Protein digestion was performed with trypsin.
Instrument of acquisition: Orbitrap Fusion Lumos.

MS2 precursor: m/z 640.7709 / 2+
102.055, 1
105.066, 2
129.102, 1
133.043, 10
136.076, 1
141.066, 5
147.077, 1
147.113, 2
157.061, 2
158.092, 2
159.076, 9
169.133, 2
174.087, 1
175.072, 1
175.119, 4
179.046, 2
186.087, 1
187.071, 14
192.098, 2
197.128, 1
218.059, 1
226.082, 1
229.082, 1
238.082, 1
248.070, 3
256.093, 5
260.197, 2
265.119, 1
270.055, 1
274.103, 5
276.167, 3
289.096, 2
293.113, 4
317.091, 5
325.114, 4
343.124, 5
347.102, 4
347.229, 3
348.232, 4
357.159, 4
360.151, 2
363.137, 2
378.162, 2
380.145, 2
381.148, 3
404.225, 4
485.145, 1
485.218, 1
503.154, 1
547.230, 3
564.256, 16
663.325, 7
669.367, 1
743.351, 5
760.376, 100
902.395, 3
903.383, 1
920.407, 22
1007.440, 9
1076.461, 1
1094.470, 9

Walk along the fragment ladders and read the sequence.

The precursor has m/z 640.7709 and charge 2+, which gives a neutral mass of 1279.527 Da.

We read the y series from the C-terminus, starting from water plus a proton (19.018):
y1 175.119: +156.101 = R
y2 276.167: +101.048 = T
y3 404.225: +128.058 = Q
y4 564.256: +160.031 = C(+57.02)
y5 663.325: +99.069 = V
y6 760.376: +97.051 = P
y7 920.407: +160.031 = C(+57.02)
y8 1007.440: +87.033 = S
y9 1094.470: +87.030 = S
The whole peptide (MH+) lies 186.06 above the last y ion, matching perhaps W, or A + D, or E + G (order unknown)

With a proton (1.007) as the starting point, the b ladder from the N-terminus reads:
b ion 187.071: +186.064 = perhaps W, or A + D, or E + G (order unknown)
b ion 274.103: +87.032 = S

These singly charged ions give only part of the sequence: <gap 186.064>SSC[+57.0215]PVC[+57.0215]QTR.

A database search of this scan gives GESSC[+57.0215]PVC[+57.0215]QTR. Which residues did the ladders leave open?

186.064 Da is GE, whose residues add up to 186.064.
The peptide's calculated mass is 1279.529 Da.

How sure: 0.99
Annotated peaks:
imm E 102.055
imm C(cam) 133.043
int SS-CO 147.077
int SS-H2O 157.061
y1-NH3 158.092
a2 159.076
int PV-CO 169.133
int SS 175.072
y1 175.119
b2 187.071
int PV 197.128
int SC[+57.0215] 248.070
b3-H2O 256.093
b3 274.103
y2 276.167
int C[+57.0215]Q 289.096
b4-H2O 343.124
int C[+57.0215]PV 357.159
y3 404.225
int PVC[+57.0215]Q 485.218
b5-H2O 503.154
y4-NH3 547.230
y4 564.256
y5 663.325
y6-NH3 743.351
y6 760.376
y7-H2O 902.395
y7-NH3 903.383
y7 920.407
y8 1007.440
y9-H2O 1076.461
y9 1094.470